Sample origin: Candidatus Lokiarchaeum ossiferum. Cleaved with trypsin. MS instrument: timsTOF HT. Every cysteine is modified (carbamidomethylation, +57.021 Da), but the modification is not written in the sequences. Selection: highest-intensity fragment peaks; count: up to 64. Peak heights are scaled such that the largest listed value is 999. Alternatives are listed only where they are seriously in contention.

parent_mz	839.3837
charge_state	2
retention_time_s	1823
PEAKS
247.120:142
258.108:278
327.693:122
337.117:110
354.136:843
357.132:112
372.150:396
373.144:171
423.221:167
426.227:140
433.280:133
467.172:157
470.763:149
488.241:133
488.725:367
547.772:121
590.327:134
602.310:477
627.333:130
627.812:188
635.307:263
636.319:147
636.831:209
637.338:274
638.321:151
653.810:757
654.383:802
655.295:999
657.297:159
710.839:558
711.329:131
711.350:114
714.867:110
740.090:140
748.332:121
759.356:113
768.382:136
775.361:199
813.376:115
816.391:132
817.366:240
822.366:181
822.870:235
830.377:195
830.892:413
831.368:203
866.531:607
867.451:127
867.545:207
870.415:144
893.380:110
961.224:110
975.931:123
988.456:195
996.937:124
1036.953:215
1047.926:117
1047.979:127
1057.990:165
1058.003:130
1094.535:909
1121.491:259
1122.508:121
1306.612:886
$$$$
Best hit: EQNPDPQTISEYEK
Probability: 90%
Other possibilities: none in contention
Modifications: none; Molecular formula: C71H108N18O29; Calculated monoisotopic mass: 1676.7530 Da; Mass error: -0.1 ppm; Bond coverage: 5 of 13; Source protein: Uncharacterized protein (NEF87_004384, A0ABY6HX40); Location: 88-101; Measured neutral mass: 1676.753 Da; Stretches of unproven order: E1-Q2, P4-D5, P6-T8, S10-K14
Annotated peaks: 655.295 y5 | 768.382 y6 +I | 1094.535 y9 +PQT | 547.772 y9^2 | 1306.612 y11 +PD | 653.810 y11^2 | 710.839 y12^2 +N | 258.108 b2 +EQ | 372.150 b3 +N | 354.136 b3-18 | 830.377 precursor-18^2